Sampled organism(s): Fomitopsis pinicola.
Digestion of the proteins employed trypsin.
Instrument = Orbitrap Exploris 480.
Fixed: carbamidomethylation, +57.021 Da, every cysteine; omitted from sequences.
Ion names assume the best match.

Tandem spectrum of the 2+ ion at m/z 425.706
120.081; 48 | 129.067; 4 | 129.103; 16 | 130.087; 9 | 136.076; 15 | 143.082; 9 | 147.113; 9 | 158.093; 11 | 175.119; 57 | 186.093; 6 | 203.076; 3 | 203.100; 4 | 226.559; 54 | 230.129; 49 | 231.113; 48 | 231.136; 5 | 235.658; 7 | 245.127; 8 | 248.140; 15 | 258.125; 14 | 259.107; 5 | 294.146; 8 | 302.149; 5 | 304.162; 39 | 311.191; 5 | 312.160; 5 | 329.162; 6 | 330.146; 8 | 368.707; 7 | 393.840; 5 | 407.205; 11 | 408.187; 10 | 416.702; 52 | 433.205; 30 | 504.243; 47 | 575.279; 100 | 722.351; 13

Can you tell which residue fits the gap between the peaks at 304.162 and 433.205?
The two peaks differ by 129.043; this matches glutamate (E), residue mass 129.043.

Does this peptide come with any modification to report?
No, none to report.

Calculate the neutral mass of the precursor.
Result 849.397 Da; calc: (m/z − 1.00728) × 2.

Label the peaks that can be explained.
y5 at 575.279, y1 at 175.119, prec-18^2+ at 416.702, immonium F at 120.081, y4 at 504.243, y2 at 304.162, y3 at 433.205, a2 at 248.140, b2-18 at 258.125, y6 at 722.351, y1-17 at 158.093, internal AA at 143.082, b3-17 at 330.146, b3-18 at 329.162, b2-17 at 259.107

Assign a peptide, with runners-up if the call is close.
QFAAEER (0.99)

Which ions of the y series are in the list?
y1, y2, y3, y4, y5 and y6.

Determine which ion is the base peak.
The peak at m/z 575.279 is y5: the last 5 residues (AAEER), charge 1+.